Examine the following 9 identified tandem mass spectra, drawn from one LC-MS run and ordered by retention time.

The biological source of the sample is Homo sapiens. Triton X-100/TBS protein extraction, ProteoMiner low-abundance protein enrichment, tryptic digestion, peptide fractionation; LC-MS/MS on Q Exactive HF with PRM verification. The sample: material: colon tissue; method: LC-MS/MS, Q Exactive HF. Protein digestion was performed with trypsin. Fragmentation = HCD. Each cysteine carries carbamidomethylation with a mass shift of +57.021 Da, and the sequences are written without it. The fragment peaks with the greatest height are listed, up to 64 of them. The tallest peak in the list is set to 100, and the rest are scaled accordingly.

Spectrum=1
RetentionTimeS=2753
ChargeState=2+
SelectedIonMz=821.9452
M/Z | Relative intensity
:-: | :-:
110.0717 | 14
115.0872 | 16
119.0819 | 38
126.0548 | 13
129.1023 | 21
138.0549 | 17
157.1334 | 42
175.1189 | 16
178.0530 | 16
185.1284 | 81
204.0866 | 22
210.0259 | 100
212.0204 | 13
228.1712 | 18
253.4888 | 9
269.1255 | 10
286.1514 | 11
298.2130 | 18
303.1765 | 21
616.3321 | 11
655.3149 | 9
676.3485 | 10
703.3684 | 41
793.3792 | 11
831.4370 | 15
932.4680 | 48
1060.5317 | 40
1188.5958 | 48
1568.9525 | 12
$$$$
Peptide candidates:
* ALLR(cit)QQTQSALEQR (confidence 0.98)
Intensity explained: 53% | Neutral mass: 1641.876 Da
What each peak is: y1 175.12, y2 303.18, y5 616.33, y6 703.37, y7 831.44, y8 932.47, y9 1060.53, y10 1188.60, b2 185.13, b3 298.21, y2-NH3 286.15, a2 157.13

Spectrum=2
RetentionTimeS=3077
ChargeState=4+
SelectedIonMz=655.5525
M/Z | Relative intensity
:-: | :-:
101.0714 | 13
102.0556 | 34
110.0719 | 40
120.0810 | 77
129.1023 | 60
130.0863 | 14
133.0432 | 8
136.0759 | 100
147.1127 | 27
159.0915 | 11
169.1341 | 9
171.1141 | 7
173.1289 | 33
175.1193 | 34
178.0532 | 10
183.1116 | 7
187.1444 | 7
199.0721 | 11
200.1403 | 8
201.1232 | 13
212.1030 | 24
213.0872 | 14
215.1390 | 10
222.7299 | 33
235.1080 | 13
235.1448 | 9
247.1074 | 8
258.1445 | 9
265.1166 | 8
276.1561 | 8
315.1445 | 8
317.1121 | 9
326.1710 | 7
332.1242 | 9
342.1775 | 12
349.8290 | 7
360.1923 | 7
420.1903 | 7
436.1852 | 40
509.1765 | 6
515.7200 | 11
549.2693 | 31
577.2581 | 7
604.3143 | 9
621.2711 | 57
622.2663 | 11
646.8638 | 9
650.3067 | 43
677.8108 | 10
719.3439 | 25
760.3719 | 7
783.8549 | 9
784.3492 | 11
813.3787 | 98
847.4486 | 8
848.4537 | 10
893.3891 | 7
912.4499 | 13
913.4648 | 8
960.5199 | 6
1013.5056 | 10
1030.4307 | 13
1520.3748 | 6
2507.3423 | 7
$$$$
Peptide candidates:
* (ac)-M(ox)YSHPLHNDPNLETVYTLCEK (confidence 0.90)
Intensity explained: 41% | Neutral mass: 2618.181 Da
What each peak is: y1 147.11, y2 276.16, y3 436.19, y4 549.27, y6 813.38, y7 912.45, y8 1013.51, y1-H2O 129.10, y1-NH3 130.09, y2-H2O 258.14, immonium E 102.06, immonium H 110.07, immonium C(cam) 133.04, immonium Y 136.08

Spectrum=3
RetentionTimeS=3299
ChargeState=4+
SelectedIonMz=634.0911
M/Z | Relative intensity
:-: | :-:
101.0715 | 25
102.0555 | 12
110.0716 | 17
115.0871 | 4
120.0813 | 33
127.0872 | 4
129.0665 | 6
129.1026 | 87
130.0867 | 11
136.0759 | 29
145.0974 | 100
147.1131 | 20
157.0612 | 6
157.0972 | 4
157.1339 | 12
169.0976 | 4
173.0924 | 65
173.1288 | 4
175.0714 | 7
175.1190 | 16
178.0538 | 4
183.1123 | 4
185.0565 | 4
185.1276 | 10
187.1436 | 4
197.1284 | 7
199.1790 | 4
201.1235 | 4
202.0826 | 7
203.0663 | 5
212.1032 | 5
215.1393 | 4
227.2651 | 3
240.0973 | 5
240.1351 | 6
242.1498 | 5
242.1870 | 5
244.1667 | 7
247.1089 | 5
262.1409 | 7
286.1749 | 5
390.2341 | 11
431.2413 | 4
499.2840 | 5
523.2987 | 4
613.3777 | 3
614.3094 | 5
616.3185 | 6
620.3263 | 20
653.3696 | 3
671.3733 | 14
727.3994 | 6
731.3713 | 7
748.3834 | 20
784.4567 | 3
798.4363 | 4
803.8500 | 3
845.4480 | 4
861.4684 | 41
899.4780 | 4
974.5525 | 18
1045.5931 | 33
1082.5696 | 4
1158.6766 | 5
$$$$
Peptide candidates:
* TAIKEQLDSSNSTIAILQTEKDK (confidence 0.99)
Intensity explained: 73% | Neutral mass: 2532.335 Da
What each peak is: y1 147.11, y2 262.14, y3 390.23, y5 620.33, y6 748.38, y7 861.47, y7^2 431.24, y8 974.55, y9 1045.59, y9^2 523.30, y10 1158.68, b2 173.09, b3 286.17, b6 671.37, b7 784.46, b8 899.48, y1-H2O 129.10, y1-NH3 130.09, a2 145.10, internal SS-H2O 157.06, internal AI-CO 157.13, internal SS 175.07, internal DS-H2O 185.06, internal AI 185.13, internal TI-CO 187.14, internal TI-H2O 197.13, internal SN 202.08, internal DS 203.07, internal TI 215.14, internal QL 242.15, internal IK 242.19, immonium Q 101.07, immonium E 102.06

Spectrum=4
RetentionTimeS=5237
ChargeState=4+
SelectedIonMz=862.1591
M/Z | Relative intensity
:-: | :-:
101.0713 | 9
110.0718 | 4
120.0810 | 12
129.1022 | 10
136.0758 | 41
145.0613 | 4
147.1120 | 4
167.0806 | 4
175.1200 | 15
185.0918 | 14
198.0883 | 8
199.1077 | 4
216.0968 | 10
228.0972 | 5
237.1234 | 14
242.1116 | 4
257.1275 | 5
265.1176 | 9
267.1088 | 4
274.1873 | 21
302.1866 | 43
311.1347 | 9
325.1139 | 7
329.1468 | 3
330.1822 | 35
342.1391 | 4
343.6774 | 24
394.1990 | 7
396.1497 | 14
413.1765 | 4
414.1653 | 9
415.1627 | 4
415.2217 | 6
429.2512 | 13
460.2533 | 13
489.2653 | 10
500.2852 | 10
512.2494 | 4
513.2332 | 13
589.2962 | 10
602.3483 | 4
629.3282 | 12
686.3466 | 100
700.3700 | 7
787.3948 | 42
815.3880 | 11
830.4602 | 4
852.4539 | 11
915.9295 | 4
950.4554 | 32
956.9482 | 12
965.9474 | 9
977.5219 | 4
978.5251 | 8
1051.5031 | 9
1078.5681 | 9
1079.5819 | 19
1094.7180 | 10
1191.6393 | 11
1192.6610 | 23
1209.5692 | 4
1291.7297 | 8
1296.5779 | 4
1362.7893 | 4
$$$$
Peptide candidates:
* (ac)-M(ox)FVVAEADAGSCLLHEFTISGTTYTPEGEVR (confidence 0.90)
Intensity explained: 48% | Neutral mass: 3444.607 Da
What each peak is: y1 175.12, y2 274.19, y4 460.25, y5 589.30, y6 686.35, y6^2 343.68, y7 787.39, y7^2 394.20, y8 950.46, y9 1051.50, y11 1209.57, internal GS 145.06, internal AGS-H2O 198.09, internal TP 199.11, internal AGS 216.10, internal TY-CO 237.12, internal TY 265.12, internal HE 267.11, immonium H 110.07, immonium F 120.08, immonium Y 136.08

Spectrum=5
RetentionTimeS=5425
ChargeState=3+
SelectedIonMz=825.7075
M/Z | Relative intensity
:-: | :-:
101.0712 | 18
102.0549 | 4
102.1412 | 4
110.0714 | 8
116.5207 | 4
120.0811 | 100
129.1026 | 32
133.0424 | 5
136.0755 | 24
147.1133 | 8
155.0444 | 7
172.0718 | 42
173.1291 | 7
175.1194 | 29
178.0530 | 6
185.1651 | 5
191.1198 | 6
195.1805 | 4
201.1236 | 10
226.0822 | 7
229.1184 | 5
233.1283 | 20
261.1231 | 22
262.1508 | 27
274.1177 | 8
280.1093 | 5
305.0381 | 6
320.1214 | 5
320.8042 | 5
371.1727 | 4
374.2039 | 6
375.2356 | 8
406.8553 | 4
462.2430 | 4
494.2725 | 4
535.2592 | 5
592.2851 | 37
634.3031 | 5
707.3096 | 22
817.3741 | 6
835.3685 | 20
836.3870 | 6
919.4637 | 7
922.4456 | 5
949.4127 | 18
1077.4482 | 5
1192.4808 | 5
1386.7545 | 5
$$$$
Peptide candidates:
* GNFPYLSAFGDLDQNQDGCISR picked at isotope +1 (confidence 0.90)
Intensity explained: 74% | Neutral mass: 2474.101 Da (M+1 peak)
What each peak is: y1 175.12, y2 262.15, y3 375.24, y4 535.26, y5 592.29, y6 707.31, y7 835.37, y8 949.41, y10 1192.48, b2 172.07, y7-H2O 817.37, b2-NH3 155.04, internal LS-CO 173.13, internal LS 201.12, internal DL 229.12, internal PY-CO 233.13, internal PY 261.12, internal FGD 320.12, internal PYL 374.20, immonium Q 101.07, immonium F 120.08, immonium C(cam) 133.04, immonium Y 136.08

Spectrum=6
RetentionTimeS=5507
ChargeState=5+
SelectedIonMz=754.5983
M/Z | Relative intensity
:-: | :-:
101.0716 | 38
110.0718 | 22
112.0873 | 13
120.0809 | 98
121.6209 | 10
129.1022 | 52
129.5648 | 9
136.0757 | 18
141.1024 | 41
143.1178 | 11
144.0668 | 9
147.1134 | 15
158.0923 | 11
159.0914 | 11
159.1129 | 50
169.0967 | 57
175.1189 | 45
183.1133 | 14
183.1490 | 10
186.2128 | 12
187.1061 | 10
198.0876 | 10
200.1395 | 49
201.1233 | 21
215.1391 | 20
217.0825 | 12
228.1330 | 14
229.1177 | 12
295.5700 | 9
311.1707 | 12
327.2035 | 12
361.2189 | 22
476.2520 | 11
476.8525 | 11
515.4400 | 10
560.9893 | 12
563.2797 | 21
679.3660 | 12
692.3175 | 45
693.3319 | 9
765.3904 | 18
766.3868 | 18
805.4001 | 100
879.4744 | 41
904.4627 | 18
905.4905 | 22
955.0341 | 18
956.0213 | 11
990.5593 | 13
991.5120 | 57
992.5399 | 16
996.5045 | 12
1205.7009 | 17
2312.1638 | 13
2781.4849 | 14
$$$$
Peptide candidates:
* SLRVPAHISLLHVEQEVAGDDTPALQSVLESDSVR picked at isotope +1 (confidence 0.90)
Intensity explained: 41% | Neutral mass: 3767.955 Da (M+1 peak)
What each peak is: y1 175.12, y3 361.22, y4 476.25, y5 563.28, y6 692.32, y7 805.40, y8 904.46, y9 991.51, b2 201.12, b15^3 560.99, b16^2 905.49, b17^2 955.03, b18^2 990.56, y1-NH3 158.09, b2-H2O 183.11, internal VAG 228.13, immonium Q 101.07, immonium H 110.07, immonium R-NH3 112.09

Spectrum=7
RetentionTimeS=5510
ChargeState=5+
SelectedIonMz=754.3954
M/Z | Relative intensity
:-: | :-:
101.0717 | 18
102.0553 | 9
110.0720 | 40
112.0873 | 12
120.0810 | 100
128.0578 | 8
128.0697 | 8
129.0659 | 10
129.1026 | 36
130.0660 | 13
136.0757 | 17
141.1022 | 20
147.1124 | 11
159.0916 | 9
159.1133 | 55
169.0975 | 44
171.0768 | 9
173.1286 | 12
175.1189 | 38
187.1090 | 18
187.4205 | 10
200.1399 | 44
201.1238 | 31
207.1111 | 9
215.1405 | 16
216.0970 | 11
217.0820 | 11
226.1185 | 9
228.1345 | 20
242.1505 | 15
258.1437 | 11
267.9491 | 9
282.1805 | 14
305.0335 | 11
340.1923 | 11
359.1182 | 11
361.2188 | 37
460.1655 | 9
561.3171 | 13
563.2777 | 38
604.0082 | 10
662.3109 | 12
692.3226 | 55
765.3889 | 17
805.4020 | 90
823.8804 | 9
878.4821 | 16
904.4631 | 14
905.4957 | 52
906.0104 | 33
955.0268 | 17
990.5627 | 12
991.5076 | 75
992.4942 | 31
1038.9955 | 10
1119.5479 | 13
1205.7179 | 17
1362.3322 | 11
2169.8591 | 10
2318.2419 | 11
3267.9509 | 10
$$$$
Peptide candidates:
* SLRVPAHISLLHVEQEVAGDDTPALQSVLESDSVR (confidence 0.90)
Intensity explained: 60% | Neutral mass: 3766.941 Da
What each peak is: y1 175.12, y3 361.22, y5 563.28, y6 692.32, y7 805.40, y8 904.46, y9 991.51, y10 1119.55, b2 201.12, b16^2 905.50, b16^3 604.01, b17^2 955.03, b18^2 990.56, b3-NH3 340.19, a2 173.13, internal AG 129.07, internal PA-CO 141.10, internal SV-CO 159.11, internal PA 169.10, internal SV 187.11, internal QS 216.10, internal DT 217.08, internal VAG 228.13, internal LQ 242.15, internal PAL 282.18, internal AGDD 359.12, immonium Q 101.07, immonium E 102.06, immonium H 110.07, immonium R-NH3 112.09

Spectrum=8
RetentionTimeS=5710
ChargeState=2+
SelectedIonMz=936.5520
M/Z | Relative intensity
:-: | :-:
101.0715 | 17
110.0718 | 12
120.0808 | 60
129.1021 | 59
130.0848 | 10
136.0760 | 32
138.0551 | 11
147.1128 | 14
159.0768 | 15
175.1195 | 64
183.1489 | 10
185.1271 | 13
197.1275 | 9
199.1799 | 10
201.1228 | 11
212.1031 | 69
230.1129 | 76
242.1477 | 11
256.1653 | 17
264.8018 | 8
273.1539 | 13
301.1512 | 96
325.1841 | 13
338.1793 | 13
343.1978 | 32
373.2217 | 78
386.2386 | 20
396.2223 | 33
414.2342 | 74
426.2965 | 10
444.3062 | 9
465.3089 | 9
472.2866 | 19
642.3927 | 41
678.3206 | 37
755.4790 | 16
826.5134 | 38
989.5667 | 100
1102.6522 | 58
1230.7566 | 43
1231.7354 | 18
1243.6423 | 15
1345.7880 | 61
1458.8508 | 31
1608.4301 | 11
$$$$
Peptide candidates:
* ASAALLDKLYALGLVPTR (confidence 0.99)
Intensity explained: 75% | Neutral mass: 1871.089 Da
What each peak is: y1 175.12, y3 373.22, y4 472.29, y6 642.39, y7 755.48, y8 826.51, y9 989.57, y10 1102.65, y11 1230.76, y12 1345.79, y13 1458.85, b2 159.08, b3 230.11, b4 301.15, b5 414.23, b3-H2O 212.10, b5-H2O 396.22, a4 273.15, a5 386.24, internal AL 185.13, internal VP 197.13, internal ALG 242.15, internal AAL 256.17, internal SAAL 343.20, immonium Y 136.08

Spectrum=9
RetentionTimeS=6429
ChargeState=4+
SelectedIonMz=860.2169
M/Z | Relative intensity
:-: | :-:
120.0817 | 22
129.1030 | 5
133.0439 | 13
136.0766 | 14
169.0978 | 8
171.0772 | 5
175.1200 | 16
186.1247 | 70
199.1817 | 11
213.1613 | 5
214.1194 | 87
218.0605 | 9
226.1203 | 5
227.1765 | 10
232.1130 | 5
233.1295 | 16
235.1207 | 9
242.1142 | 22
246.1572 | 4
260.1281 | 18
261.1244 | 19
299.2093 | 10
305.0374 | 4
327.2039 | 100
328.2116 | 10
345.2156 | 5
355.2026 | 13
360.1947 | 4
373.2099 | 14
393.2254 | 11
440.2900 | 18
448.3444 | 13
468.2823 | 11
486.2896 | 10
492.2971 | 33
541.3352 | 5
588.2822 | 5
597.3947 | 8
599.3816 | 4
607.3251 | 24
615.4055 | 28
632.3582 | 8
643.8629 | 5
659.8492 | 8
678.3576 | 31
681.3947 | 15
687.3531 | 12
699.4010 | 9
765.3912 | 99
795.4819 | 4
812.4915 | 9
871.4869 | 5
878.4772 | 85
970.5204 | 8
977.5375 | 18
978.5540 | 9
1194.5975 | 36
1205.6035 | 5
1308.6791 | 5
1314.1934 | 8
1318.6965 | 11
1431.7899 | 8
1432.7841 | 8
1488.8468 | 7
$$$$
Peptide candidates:
* NVLITSALPYVNNVPHLGNIIGCVLSADVFAR picked at isotope +1 (confidence 0.85)
* none of these (confidence 0.15)
Intensity explained: 76% | Neutral mass: 3436.838 Da (M+1 peak)
What each peak is: y1 175.12, y2 246.16, y3 393.23, y4 492.30, y5 607.33, y6 678.36, y7 765.39, y8 878.48, y9 977.54, y11 1194.60, b2 214.12, b3 327.20, b4 440.29, b5 541.34, b7 699.40, b8 812.49, b7-H2O 681.39, a2 186.12, a3 299.21, internal LI-CO 199.18, internal VL 213.16, internal GC 218.06, internal LI 227.18, internal PY-CO 233.13, internal PH 235.12, internal PY 261.12, internal PYV 360.19, internal ITSA 373.21, internal PYVNN 588.28, internal PHLGNI 632.36, internal PYVNNV 687.35, immonium F 120.08, immonium C(cam) 133.04, immonium Y 136.08